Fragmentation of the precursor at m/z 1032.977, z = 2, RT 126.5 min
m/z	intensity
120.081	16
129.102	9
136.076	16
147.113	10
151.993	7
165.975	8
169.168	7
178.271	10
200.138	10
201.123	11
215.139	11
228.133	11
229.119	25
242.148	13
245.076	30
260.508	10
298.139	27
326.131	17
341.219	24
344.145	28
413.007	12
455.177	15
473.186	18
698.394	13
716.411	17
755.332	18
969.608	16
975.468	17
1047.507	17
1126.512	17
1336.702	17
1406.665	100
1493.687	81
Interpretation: EDVEVSPFDDSFSGFIFK [0.90]
Modifications: none
Share of listed intensity explained: 59%
Peak annotations: 120.08 is immonium F, 129.10 is y1-H2O, 147.11 is y1, 201.12 is internal-VE-CO, 229.12 is internal-VE, 245.08 is b2, 326.13 is b3-H2O, 344.15 is b3, 455.18 is b4-H2O, 473.19 is b4, 698.39 is y6, 1047.51 is y9, 1406.67 is y12, 1493.69 is y13

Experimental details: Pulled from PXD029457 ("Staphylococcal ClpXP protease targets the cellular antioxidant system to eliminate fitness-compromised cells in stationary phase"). The analysed material came from Staphylococcus aureus. For digestion, trypsin was used. Instrument of acquisition: Orbitrap Fusion Lumos.